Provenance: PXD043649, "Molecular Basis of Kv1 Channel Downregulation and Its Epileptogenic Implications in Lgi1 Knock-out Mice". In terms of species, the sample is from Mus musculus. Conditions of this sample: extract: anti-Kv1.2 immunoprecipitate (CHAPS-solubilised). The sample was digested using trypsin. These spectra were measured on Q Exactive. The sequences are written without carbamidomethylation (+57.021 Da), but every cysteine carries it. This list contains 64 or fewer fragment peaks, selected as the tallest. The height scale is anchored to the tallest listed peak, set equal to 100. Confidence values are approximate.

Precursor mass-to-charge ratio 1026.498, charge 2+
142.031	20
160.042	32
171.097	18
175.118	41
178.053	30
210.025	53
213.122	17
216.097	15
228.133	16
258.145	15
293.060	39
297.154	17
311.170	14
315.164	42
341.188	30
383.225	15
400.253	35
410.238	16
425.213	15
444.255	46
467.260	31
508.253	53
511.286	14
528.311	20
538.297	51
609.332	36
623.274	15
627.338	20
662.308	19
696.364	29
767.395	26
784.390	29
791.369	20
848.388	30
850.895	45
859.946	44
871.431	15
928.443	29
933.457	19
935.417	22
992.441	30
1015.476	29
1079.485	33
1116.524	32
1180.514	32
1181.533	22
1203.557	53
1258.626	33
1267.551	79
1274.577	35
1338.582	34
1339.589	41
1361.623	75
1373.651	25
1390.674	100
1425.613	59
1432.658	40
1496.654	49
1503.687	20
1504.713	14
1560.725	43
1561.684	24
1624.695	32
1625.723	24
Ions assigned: 175.118: y1 +R; 508.253: y4 +SVM(ox); 623.274: y5 +D; 791.369: y7 +PA; 848.388: y8 +G; 935.417: y9 +S; 992.441: y10 +G; 1079.485: y11 +S; 1180.514: y12 +T; 1267.551: y13 +S; 1338.582: y14 +A; 1425.613: y15 +S; 1496.654: y16 +A; 1624.695: y18 +GA; 258.145: b3 +SGL; 315.164: b4 +G; 627.338: b8; 444.255: y4-CH4SO; 784.390: y8-CH4SO; 928.443: y10-CH4SO; 1015.476: y11-CH4SO; 1116.524: y12-CH4SO; 1203.557: y13-CH4SO; 1361.623: y15-CH4SO; 1432.658: y16-CH4SO; 1503.687: y17-CH4SO; 1560.725: y18-CH4SO; 297.154: b4-H2O; 410.238: b5-H2O; 467.260: b6-H2O; 538.297: b7-H2O; 609.332: b8-H2O; 696.364: b9-H2O; 767.395: b10-H2O; 228.133: internal GLG; 1339.589: y14 isotope
Match: SGLGLGAASASTSGSGPADSVM(ox)R, probability 90%
Chemical formula: C81H138N26O34S | Theoretical neutral mass: 2050.9589 Da | Intensity explained: 62% | Bond coverage: 16 of 22 | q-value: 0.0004 | Protein's organism: Mus musculus | Precursor neutral mass: 2050.981 Da